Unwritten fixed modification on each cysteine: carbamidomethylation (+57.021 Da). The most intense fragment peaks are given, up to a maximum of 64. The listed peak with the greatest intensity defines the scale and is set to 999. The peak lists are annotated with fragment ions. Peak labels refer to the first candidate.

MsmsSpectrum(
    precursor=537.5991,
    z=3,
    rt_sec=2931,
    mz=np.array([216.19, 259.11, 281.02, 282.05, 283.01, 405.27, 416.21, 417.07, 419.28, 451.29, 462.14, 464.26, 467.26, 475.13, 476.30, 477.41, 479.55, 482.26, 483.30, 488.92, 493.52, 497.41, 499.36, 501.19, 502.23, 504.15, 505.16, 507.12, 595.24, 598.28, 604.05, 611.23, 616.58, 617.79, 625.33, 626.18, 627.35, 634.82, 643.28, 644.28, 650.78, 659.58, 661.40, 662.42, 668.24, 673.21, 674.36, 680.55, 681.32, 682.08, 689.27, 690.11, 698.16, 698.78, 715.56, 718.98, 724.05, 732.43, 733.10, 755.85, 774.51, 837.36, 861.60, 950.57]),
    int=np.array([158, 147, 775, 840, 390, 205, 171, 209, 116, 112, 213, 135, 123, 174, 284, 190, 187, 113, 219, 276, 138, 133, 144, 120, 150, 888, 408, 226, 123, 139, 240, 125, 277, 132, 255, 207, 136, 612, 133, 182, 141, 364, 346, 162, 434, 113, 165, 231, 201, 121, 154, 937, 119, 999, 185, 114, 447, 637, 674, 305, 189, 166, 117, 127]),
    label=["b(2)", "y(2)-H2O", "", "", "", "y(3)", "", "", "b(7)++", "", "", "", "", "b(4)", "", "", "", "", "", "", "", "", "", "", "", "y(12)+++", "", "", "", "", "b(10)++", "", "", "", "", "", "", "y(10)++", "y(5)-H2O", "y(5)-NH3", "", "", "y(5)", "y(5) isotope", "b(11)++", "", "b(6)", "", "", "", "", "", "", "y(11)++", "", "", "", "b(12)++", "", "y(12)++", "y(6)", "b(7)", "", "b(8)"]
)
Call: TNQMKAYLKQQEE (99%)
Formula: C68H111N19O24S | Bonds covered: 10 of 12 | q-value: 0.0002 | Organism: Schizosaccharomyces pombe

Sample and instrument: Source species: Schizosaccharomyces pombe OY26. Sample details: strain: oy26; material: whole cell lysate; extract: in-gel digest with GluC. Digested with Glu-C. Acquisition: CID on LTQ Orbitrap Elite. MS2 resolution: low (0.5 m/z tolerance).